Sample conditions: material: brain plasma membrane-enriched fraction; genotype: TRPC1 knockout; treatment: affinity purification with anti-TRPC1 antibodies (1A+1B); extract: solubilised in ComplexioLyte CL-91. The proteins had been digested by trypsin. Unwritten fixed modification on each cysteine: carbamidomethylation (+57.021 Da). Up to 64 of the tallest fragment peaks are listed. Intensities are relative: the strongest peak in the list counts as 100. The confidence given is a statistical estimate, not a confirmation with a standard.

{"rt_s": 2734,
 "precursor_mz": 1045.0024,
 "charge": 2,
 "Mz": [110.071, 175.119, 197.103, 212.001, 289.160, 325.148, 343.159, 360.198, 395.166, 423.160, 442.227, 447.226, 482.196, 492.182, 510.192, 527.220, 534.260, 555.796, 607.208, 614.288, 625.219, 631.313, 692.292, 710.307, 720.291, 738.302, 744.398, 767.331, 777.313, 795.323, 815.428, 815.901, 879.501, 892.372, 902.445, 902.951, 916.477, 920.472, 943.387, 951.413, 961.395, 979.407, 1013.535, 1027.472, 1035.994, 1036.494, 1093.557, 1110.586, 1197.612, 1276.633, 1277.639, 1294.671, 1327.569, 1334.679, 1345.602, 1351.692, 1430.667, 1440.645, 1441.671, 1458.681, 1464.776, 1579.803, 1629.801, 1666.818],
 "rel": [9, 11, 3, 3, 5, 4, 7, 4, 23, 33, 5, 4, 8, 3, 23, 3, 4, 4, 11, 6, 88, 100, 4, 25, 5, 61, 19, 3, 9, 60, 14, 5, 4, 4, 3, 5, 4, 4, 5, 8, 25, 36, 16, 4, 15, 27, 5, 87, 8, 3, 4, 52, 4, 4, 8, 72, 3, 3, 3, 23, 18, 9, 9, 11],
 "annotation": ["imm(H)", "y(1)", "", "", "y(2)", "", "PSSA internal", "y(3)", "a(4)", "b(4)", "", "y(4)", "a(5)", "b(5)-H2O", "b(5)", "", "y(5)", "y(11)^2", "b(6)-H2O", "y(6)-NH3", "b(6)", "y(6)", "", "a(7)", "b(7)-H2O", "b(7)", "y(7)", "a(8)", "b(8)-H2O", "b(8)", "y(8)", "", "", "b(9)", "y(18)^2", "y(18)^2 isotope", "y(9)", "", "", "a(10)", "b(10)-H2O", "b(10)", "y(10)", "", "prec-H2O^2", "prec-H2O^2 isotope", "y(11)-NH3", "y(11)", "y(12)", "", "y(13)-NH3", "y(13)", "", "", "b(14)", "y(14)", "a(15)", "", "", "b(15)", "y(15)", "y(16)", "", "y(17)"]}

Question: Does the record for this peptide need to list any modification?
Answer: The answer is yes: cyclisation to pyroglutamate on the N-terminus.

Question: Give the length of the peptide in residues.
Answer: Its length is 21 residues.

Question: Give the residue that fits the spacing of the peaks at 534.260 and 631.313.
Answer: The interval measures 97.053 and matches proline (P), residue mass 97.053.

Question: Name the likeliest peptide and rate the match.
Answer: [Gln->pyro-Glu]-QSSHSDLGPSPPTALPSSANR (high)